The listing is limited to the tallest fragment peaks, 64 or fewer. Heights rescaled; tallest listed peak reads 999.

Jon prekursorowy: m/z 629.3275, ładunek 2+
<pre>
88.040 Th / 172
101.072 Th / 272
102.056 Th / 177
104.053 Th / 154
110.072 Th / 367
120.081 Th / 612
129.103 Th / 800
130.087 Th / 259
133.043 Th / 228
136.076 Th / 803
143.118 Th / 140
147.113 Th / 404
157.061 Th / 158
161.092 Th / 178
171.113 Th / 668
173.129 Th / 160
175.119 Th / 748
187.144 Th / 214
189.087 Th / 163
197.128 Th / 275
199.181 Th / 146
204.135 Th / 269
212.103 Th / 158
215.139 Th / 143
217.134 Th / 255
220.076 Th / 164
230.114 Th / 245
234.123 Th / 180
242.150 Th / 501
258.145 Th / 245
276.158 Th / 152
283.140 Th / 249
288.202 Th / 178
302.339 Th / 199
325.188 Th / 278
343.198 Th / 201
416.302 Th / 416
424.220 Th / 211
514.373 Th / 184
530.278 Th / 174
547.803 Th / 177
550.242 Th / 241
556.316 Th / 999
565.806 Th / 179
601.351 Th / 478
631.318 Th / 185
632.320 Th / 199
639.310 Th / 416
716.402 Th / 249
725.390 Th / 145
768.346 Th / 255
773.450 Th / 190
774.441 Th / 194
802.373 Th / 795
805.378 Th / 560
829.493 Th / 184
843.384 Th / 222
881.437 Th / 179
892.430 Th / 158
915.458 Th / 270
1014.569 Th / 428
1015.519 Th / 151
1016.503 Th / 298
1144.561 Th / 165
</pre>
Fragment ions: 101.072 -> imm Q | 129.103 -> y1-18 | 130.087 -> y1-17 | 136.076 -> imm Y | 143.118 -> a2 | 147.113 -> y1 | 171.113 -> b2 | 204.135 -> y2 | 212.103 -> internal GAT-18 | 230.114 -> internal GAT | 242.150 -> b3 | 325.188 -> b4-18 | 343.198 -> b4 | 424.220 -> y4 | 639.310 -> y6 | 802.373 -> y7 | 915.458 -> y8 | 1016.503 -> y9 | 1144.561 -> y11
Matches:
1. LGATLYSQGYGK: 0.99
Mods: none; Chemical formula: C57H88N14O18; Mass error: +0.3 ppm; Matched intensity: 38%; Cleavages seen: 9 of 11; Protein: SRP/ Signal recognition particle/ 54-type protein/ GTPase domain protein (QR46_0667, A0A132NZ56)

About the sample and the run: Sample species: Giardia duodenalis assemblage B. Sample conditions: strain: WBC6; material: trophozoites; genotype: wild type (untransfected); medium: modified TYI-S-33. Digestion of the proteins employed trypsin. The spectra come from Q Exactive HF, and fragmentation was by HCD.